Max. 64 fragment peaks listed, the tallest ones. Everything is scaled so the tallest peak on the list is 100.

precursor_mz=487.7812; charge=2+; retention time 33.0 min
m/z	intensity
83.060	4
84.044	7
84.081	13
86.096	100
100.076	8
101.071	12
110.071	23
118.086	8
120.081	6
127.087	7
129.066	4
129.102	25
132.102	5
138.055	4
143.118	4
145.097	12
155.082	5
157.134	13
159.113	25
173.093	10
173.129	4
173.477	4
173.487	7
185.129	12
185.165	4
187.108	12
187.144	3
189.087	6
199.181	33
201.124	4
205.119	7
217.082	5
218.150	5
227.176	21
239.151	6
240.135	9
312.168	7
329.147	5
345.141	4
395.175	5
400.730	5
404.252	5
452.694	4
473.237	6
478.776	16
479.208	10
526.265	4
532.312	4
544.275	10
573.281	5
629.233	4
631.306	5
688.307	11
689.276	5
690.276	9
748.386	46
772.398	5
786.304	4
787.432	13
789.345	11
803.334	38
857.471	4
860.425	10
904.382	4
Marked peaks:
- 86.10: Imm-L/I
- 748.39: y7
- 199.18: a2
- 227.18: b2
- 478.78: parent-H2O²⁺
- 84.08: Imm-K-NH3
- 187.11: y2-H2O
- 101.07: Imm-Q
- 100.08: y1-H2O
- 118.09: y1
- 84.04: Imm-E-H2O
- 205.12: y2
- 473.24: SEQK internal
- 404.25: y4
- 345.14: SEQ internal
- 857.47: b8
- 532.31: y5
Candidate: LLSEQKASV
Certainty: 0.98
Could also be: none
Modified residues: none | Chemical formula: C42H75N11O15 | Calculated monoisotopic mass: 973.5444 Da | Mass error: +3.5 ppm | Share of listed intensity explained: 44% | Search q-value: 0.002 | Protein match: RB1-inducible coiled-coil protein 1 (RB1CC1, Q8TDY2) | Protein's organism: Homo sapiens
Likely co-fragmented peptide: ATDDFNHGV/2 at m/z 488.21, with b2 173.09, y3 312.17, y5 573.28, y6 688.31, y7 803.33, y8 904.38

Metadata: Sample organism: Homo sapiens. Protease treatment was omitted before the peptides were measured. Instrument = Orbitrap Fusion; fragmentation = HCD.